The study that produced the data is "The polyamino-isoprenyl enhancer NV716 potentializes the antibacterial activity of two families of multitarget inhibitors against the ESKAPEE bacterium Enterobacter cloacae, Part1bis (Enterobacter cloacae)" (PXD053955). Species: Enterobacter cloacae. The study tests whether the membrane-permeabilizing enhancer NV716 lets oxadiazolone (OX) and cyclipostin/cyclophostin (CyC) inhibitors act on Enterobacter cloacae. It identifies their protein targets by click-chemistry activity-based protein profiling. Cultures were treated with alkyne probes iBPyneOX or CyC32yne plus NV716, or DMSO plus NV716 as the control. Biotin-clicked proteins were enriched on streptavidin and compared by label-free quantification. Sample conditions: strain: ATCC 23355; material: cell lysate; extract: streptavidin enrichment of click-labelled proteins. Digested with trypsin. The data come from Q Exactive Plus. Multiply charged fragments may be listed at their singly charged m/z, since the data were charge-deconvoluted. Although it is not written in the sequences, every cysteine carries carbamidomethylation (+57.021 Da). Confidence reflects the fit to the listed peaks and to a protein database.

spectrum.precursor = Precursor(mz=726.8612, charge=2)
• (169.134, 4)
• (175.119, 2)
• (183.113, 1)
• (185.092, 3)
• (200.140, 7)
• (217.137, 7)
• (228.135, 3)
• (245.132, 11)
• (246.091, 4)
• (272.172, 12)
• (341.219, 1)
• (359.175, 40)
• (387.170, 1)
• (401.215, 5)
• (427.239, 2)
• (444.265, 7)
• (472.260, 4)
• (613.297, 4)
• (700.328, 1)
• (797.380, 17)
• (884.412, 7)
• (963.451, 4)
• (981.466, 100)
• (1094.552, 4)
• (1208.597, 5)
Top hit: LMNLPSPSPDEPR (secure)
Mods: none
Elemental formula: C62H101N17O21S
Theoretical neutral mass: 1451.7079 Da
Intensity explained: 96%
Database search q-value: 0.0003
Protein: Acetyl-coenzyme A carboxylase carboxyl transferase subunit beta (accD, A0A7H8UEW0)
Protein positions: 277-289
Species: Enterobacter cloacae
Measured neutral mass: 1451.708 Da
Order taken from the database: L1-M2, P9-D10
Peak assignments: {"y1": 175.119, "int. PS": 185.092, "int. NL-28": 200.140, "a2": 217.137, "int. NL": 228.135, "b2": 245.132, "int. MN": 246.091, "y2": 272.172, "b3": 359.175, "y3": 401.215, "a4": 444.265, "b4": 472.260, "y5": 613.297, "y6": 700.328, "y7": 797.380, "y8": 884.412, "y9-18": 963.451, "y9": 981.466, "y10": 1094.552, "y11": 1208.597}